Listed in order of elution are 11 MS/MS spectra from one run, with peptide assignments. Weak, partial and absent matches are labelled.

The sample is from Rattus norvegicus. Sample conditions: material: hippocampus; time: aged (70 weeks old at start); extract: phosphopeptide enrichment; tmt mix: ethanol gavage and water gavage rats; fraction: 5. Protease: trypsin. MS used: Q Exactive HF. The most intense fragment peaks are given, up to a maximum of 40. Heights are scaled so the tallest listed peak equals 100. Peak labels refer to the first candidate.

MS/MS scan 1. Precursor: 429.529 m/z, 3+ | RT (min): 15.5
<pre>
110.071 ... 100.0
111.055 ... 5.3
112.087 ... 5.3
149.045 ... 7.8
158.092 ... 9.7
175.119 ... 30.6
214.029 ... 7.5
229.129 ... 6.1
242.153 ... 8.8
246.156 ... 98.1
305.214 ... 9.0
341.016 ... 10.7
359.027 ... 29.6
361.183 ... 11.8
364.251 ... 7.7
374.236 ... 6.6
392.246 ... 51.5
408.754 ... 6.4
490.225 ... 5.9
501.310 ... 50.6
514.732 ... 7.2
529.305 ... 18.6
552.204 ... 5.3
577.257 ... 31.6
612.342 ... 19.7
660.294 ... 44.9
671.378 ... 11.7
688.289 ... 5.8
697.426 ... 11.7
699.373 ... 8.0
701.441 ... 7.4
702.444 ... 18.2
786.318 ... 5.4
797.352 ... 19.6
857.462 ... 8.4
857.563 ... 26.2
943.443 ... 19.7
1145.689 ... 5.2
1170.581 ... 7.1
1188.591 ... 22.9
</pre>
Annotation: y1 +R at 175.119, y2 +A at 246.156, y3 +D at 361.183, y4 +E at 490.225, y5 +S at 577.257, b1 +[TMTpro]-S at 392.246, b2 +H at 529.305, b4 +T[Phospho]S at 797.352, y1-NH3 at 158.092, y2-NH3 at 229.129, y6-H3PO4 at 660.294, b3-H3PO4 at 612.342, b4-H3PO4 at 699.373, b6-H3PO4 at 943.443, a1 at 364.251, a2 at 501.310, imm. H at 110.071, imm. R-NH3 at 112.087, cleaved tag at 305.214
Best match: [TMTpro]-SHT[Phospho]SEDAR
Estimated probability: 0.98
Monoisotopic mass: 1285.5624 Da
Explained intensity: 71%
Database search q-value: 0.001
Observed mass: 1285.565 Da

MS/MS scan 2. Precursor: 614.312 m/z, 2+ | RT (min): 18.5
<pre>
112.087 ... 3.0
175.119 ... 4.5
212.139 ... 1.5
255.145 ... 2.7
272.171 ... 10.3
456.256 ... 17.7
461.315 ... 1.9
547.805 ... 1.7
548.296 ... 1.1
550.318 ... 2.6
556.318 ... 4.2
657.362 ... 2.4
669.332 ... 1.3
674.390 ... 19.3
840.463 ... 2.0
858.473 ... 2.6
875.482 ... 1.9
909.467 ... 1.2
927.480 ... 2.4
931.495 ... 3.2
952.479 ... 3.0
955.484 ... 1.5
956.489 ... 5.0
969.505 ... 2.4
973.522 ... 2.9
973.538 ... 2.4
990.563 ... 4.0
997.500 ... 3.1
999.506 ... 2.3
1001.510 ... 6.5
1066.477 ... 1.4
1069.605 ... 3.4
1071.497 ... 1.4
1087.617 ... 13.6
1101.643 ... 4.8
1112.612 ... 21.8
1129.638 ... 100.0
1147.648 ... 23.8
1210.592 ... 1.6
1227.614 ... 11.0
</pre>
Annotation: y1 +R at 175.119, y2 +P at 272.171, y4 +PS at 456.256, b1 +[TMTpro]-R at 461.315, y2-NH3 at 255.145, y7-H3PO4 at 669.332, b4-H3PO4 at 674.390, b6-H3PO4 at 858.473, precursor at 1227.614, imm. R-NH3 at 112.087
Best match: [TMTpro]-RSGS[Phospho]PSPR
Estimated probability: 0.85
Runners-up: [TMTpro]-RS[Phospho]GSPSPR 0.10
Monoisotopic mass: 1226.6093 Da
Explained intensity: 25%
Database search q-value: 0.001
Protein: Methylenetetrahydrofolate reductase (Mthfr, A6IU41)
Organism: Rattus norvegicus
Observed mass: 1226.609 Da

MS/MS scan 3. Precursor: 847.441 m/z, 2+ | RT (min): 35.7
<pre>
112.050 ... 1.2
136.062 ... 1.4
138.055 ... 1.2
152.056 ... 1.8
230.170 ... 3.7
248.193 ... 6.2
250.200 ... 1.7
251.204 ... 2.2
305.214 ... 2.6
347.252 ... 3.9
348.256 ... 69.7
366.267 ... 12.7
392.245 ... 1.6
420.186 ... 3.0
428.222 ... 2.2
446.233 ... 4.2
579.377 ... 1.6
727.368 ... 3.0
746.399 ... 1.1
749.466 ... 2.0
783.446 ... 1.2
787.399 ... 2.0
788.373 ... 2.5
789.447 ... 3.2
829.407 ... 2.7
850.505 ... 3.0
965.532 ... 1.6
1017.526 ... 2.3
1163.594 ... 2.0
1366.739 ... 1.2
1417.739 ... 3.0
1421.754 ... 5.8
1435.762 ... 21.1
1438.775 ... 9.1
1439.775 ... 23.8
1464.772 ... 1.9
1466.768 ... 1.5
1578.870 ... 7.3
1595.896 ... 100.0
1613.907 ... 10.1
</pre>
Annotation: y2 +QK[TMTpro] at 579.377, y4 +RD at 850.505, y5 +D at 965.532, b1 +[TMTpro]-S at 392.245, b5-H3PO4 at 746.399, b7-H3PO4 at 1017.526, cleaved tag at 305.214
Best match: [TMTpro]-SVAS[Phospho]DRDQK[TMTpro]
Estimated probability: 0.85
Monoisotopic mass: 1692.8693 Da
Explained intensity: 4%
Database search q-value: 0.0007
Observed mass: 1692.867 Da

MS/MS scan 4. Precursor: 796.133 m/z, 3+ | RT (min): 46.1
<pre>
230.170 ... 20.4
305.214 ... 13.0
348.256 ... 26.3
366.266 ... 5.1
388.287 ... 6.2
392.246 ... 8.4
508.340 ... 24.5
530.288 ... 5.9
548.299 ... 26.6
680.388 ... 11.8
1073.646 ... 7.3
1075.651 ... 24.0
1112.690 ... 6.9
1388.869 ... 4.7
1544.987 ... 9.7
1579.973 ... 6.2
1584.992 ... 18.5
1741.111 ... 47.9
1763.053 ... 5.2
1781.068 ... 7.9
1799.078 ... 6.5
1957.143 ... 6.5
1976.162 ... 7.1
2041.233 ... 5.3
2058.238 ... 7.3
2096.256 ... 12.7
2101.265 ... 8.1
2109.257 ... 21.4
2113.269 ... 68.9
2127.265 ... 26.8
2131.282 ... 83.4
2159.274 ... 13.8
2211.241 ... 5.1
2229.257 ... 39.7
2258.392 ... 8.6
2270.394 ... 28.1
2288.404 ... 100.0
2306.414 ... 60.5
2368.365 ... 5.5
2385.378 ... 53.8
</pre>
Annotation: y2 +GK[TMTpro] at 508.340, y4 +GD at 680.388, y5 +K[TMTpro] at 1112.690, y6 +K[TMTpro] at 1544.987, y8 +PV at 1741.111, b1 +[TMTpro]-S at 392.246, b3-H3PO4 at 548.299, b9-H3PO4 at 1781.068, cleaved tag at 305.214
Best match: [TMTpro]-SSS[Phospho]PVK[TMTpro]K[TMTpro]GDGK[TMTpro]
Estimated probability: 0.80
Runners-up: [TMTpro]-SS[Phospho]SPVK[TMTpro]K[TMTpro]GDGK[TMTpro] 0.15
Protein: Microtubule-associated protein 1B (Map1b, P15205)
Organism: Rattus norvegicus
Observed mass: 2385.377 Da

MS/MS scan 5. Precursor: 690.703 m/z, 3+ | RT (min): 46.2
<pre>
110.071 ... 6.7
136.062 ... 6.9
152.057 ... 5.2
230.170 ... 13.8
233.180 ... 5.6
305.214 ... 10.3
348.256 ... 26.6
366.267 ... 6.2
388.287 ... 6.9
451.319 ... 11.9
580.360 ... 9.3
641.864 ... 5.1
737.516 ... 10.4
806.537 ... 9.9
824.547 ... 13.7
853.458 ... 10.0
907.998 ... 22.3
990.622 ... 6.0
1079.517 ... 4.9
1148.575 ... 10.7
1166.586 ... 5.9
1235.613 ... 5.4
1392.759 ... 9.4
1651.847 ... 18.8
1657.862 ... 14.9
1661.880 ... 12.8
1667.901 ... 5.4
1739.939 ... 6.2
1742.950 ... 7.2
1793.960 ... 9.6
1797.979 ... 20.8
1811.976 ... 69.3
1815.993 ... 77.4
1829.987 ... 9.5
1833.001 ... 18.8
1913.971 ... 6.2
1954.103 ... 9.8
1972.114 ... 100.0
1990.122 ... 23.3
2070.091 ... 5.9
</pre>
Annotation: y1 +K[TMTpro] at 451.319, y2 +E at 580.360, y5 +GTD at 853.458, b1 +[TMTpro]-K[TMTpro] at 737.516, b2 +S at 824.547, y8-H3PO4 at 1148.575, y9-H3PO4 at 1235.613, b2-H2O at 806.537, b4-H3PO4 at 990.622, b8-H3PO4 at 1392.759, precursor at 2070.091, cleaved tag at 305.214
Best match: [TMTpro]-K[TMTpro]SPS[Phospho]EGTDEK[TMTpro]
Estimated probability: 0.60
Runners-up: [TMTpro]-K[TMTpro]S[Phospho]PSEGTDEK[TMTpro] 0.35
Protein: Pleckstrin and Sec7 domain containing 3 (Psd3, A0A8I5Y8H6)
Organism: Rattus norvegicus
Observed mass: 2069.087 Da

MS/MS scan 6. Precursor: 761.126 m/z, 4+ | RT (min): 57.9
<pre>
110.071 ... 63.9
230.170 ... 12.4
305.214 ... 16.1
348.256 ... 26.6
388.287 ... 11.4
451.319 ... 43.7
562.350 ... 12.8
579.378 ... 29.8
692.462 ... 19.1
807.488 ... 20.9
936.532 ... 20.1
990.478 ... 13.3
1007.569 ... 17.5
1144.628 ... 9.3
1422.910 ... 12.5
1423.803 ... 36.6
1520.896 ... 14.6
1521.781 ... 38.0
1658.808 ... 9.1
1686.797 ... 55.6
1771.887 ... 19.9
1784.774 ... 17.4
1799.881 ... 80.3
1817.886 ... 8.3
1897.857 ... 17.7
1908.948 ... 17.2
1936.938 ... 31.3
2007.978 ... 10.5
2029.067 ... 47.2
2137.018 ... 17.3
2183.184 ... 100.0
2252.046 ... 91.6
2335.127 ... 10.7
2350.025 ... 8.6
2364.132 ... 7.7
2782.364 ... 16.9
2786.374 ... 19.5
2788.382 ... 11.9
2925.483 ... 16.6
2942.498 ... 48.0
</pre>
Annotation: y1 +K[TMTpro] at 451.319, y2 +Q at 579.378, y3 +L at 692.462, y4 +D at 807.488, y5 +E at 936.532, y6 +A at 1007.569, y7 +H at 1144.628, b13 at 1784.774, b14 +L at 1897.857, b18 at 2350.025, y2-NH3 at 562.350, b7-H3PO4 at 990.478, b13-H3PO4 at 1686.797, b14-H3PO4 at 1799.881, b15-H3PO4 at 1936.938, b16-H3PO4 at 2007.978, b17-H3PO4 at 2137.018, b18-H3PO4 at 2252.046, imm. H at 110.071, cleaved tag at 305.214
Best match: [TMTpro]-TQS[Phospho]SGQDGRPQEELHAEDLQK[TMTpro]
Estimated probability: 0.30
Runners-up: [TMTpro]-T[Phospho]QSSGQDGRPQEELHAEDLQK[TMTpro] 0.30; [TMTpro]-TQSS[Phospho]GQDGRPQEELHAEDLQK[TMTpro] 0.25
Protein: Phosphatidylinositol 4-phosphate 5-kinase type-1 gamma (Pip5k1c, Q5I6B8)
Organism: Rattus norvegicus
Observed mass: 3040.475 Da

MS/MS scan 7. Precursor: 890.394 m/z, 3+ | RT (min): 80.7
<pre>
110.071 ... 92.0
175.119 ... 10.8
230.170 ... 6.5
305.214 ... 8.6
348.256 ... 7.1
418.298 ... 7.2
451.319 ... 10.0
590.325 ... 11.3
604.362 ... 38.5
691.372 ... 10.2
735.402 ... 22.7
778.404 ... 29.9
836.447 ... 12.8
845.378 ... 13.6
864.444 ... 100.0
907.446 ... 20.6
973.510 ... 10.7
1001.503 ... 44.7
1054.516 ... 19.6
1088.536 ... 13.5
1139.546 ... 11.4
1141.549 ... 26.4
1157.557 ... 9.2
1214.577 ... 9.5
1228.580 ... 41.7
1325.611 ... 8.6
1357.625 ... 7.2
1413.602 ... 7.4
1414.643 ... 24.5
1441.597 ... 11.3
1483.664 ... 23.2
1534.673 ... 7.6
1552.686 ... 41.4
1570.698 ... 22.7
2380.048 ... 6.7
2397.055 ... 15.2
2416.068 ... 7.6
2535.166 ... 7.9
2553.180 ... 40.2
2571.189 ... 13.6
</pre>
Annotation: y1 +R at 175.119, y6 at 590.325, y7 +T at 691.372, y8 +S at 778.404, y9 +E at 907.446, y10 +F at 1054.516, y11 +S at 1141.549, y12 +S at 1228.580, y13 +E at 1357.625, y14 +G at 1414.643, b1 +[TMTpro]-L at 418.298, b3 +AD at 604.362, b4 +M at 735.402, b5 +E at 864.444, b6 +H at 1001.503, b7 +S at 1088.536, b10 +S[Phospho]GE at 1441.597, y15-H3PO4 at 1483.664, y16-H3PO4 at 1570.698, b8-H3PO4 at 1157.557, b9-H3PO4 at 1214.577, a5 at 836.447, a6 at 973.510, a10 at 1413.602, imm. H at 110.071, cleaved tag at 305.214
Best match: [TMTpro]-LADMEHSS[Phospho]GESSFESTGTGLSR
Estimated probability: 0.99
Monoisotopic mass: 2668.1648 Da
Explained intensity: 76%
Protein: Human immunodeficiency virus type I enhancer-binding protein 2 homolog (Hivep2, Q00900)
Organism: Rattus norvegicus
Observed mass: 2668.160 Da

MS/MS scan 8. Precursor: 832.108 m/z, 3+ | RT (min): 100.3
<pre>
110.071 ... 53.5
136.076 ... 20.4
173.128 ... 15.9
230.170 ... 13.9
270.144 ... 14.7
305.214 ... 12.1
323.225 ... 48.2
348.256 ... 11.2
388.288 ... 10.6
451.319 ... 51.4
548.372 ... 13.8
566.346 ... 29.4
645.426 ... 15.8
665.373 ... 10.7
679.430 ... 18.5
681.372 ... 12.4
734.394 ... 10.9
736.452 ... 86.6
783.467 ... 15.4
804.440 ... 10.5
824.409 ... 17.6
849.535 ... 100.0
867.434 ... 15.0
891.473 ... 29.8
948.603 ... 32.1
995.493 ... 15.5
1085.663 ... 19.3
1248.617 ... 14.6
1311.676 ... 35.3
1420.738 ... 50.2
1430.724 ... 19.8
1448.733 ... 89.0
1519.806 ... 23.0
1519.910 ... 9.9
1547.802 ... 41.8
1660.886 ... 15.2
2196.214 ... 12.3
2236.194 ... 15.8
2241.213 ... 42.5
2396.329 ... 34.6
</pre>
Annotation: y1 +K[TMTpro] at 451.319, y2 +D at 566.346, y3 +L at 679.430, y4 +G at 736.452, y5 +L at 849.535, y6 +V at 948.603, y7 +H at 1085.663, y15^2+ at 995.493, b10-H3PO4 at 1311.676, b11-H3PO4 at 1448.733, b12-H3PO4 at 1547.802, b13-H3PO4 at 1660.886, imm. H at 110.071, imm. Y at 136.076, cleaved tag at 305.214
Best match: [TMTpro]-SLS[Phospho]TSGESLYHVLGLDK[TMTpro]
Estimated probability: 0.35
Runners-up: [TMTpro]-SLSTS[Phospho]GESLYHVLGLDK[TMTpro] 0.20; [TMTpro]-SLST[Phospho]SGESLYHVLGLDK[TMTpro] 0.20; [TMTpro]-S[Phospho]LSTSGESLYHVLGLDK[TMTpro] 0.15
Protein: DnaJ homolog subfamily C member 5 (Dnajc5, P60905)
Organism: Rattus norvegicus
Observed mass: 2493.302 Da

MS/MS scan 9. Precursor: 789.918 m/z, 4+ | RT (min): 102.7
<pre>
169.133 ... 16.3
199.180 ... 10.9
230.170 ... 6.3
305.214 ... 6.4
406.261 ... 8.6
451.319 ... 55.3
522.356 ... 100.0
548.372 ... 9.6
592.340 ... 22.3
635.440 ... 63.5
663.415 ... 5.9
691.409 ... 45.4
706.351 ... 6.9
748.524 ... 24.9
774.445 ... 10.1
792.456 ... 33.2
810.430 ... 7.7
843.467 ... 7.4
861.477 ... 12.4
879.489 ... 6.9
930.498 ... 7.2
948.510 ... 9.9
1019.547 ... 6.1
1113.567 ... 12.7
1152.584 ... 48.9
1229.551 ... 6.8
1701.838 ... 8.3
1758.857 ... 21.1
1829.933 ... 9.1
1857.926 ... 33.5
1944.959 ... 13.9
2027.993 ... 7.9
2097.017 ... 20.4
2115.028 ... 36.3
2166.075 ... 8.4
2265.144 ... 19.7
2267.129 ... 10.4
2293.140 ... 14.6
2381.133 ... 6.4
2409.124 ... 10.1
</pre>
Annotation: y1 +K[TMTpro] at 451.319, y2 +A at 522.356, y3 +L at 635.440, y4 +L at 748.524, b1 +[TMTpro]-T at 406.261, b2 +W at 592.340, b3 +V at 691.409, b4 +T at 792.456, b5 +S at 879.489, b8 +SAD at 1152.584, b13 at 1701.838, b14 +G at 1758.857, b15 +V at 1857.926, b16 +S at 1944.959, b20 at 2409.124, b4-H2O at 774.445, b6-H2O at 948.510, b7-H2O at 1019.547, b17-H2O at 2027.993, b18-H3PO4 at 2115.028, a3 at 663.415, a15 at 1829.933, a20 at 2381.133, cleaved tag at 305.214
Best match: [TMTpro]-TWVTSSADPVSEHGVSTS[Phospho]PVLLAK[TMTpro]
Estimated probability: 0.75
Runners-up: [TMTpro]-TWVTSSADPVSEHGVST[Phospho]SPVLLAK[TMTpro] 0.15; [TMTpro]-TWVTSSADPVSEHGVS[Phospho]TSPVLLAK[TMTpro] 0.10
Protein: Tankyrase 1 binding protein 1 (Tnks1bp1, D3ZF26)
Organism: Rattus norvegicus
Observed mass: 3155.643 Da

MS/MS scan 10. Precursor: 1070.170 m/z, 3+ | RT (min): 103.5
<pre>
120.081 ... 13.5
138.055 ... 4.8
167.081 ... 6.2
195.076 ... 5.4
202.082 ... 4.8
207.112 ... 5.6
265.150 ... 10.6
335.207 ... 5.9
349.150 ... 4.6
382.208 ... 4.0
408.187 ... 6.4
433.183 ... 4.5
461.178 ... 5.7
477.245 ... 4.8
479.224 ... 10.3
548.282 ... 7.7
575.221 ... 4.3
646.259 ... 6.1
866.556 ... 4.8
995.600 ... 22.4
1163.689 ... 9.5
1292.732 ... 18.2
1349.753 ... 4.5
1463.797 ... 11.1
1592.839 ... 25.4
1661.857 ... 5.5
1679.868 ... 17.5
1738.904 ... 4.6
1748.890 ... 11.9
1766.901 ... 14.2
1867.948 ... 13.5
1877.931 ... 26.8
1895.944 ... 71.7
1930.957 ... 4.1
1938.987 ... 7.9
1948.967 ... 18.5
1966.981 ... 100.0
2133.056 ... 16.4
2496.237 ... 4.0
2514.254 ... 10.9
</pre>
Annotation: b2 +[TMTpro]-EK[TMTpro] at 866.556, b3 +E at 995.600, b5 +PA at 1163.689, b6 +E at 1292.732, b7 +G at 1349.753, b8 +N at 1463.797, b9 +E at 1592.839, b10 +S at 1679.868, b11 +S at 1766.901, b12 +E at 1895.944, b13 +A at 1966.981, b10-H2O at 1661.857, b11-H2O at 1748.890, b12-H2O at 1877.931, b13-H2O at 1948.967, b15-H3PO4 at 2133.056, b19-H3PO4 at 2514.254, a11 at 1738.904, a12 at 1867.948, a13 at 1938.987, internal NS at 202.082, internal NSF at 349.150, internal PVNA at 382.208, internal PS[Phospho]PV at 461.178, internal PS[Phospho]PVN at 575.221, internal PS[Phospho]PVNA at 646.259, imm. F at 120.081
Best match: [TMTpro]-EK[TMTpro]EPAEGNESSEAPS[Phospho]PVNAMNSFV
Estimated probability: 0.90
Runners-up: [TMTpro]-EK[TMTpro]EPAEGNESSEAPSPVNAMNS[Phospho]FV 0.05
Monoisotopic mass: 3207.4928 Da
Explained intensity: 85%
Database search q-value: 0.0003
Observed mass: 3207.488 Da

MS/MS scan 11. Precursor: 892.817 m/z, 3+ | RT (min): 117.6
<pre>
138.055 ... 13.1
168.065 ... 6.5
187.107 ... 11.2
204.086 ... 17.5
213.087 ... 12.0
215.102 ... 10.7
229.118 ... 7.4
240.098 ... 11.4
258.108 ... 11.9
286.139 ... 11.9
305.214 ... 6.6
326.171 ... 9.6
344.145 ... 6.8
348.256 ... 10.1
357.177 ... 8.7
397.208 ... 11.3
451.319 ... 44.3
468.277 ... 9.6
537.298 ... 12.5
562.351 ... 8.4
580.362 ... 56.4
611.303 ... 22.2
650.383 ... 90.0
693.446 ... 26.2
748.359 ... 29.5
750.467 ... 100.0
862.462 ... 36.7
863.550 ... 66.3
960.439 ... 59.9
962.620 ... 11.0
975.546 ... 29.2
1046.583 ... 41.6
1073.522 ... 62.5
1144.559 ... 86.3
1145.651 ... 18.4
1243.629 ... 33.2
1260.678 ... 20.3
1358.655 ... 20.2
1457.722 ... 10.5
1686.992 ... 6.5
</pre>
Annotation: y1 +K[TMTpro] at 451.319, y2 +E at 580.362, y3 +L at 693.446, y4 +G at 750.467, y5 +I at 863.550, y6 +V at 962.620, b1 +[TMTpro]-Y at 468.277, b3 +S[Phospho]I at 748.359, b5 +PD at 960.439, b6 +L at 1073.522, b7 +A at 1144.559, b8 +V at 1243.629, b9 +D at 1358.655, b10 +V at 1457.722, y2-H2O at 562.351, b2-H3PO4 at 537.298, b3-H3PO4 at 650.383, b5-H3PO4 at 862.462, b6-H3PO4 at 975.546, b7-H3PO4 at 1046.583, b8-H3PO4 at 1145.651, b9-H3PO4 at 1260.678, internal VD-CO at 187.107, internal PD at 213.087, internal VD at 215.102, internal DL at 229.118, internal EQ-H2O at 240.098, internal EQ at 258.108, internal AVD at 286.139, internal IPD at 326.171, internal DVE at 344.145, internal VEQ at 357.177, internal PDLA at 397.208, internal PDLAVD at 611.303, cleaved tag at 305.214
Best match: [TMTpro]-YS[Phospho]IPDLAVDVEQVIGLEK[TMTpro]
Estimated probability: 0.99
Monoisotopic mass: 2675.4320 Da
Explained intensity: 95%
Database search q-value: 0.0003
Protein: Rap guanine nucleotide exchange factor 2 (Rapgef2, F1M386)
Organism: Rattus norvegicus
Observed mass: 2675.429 Da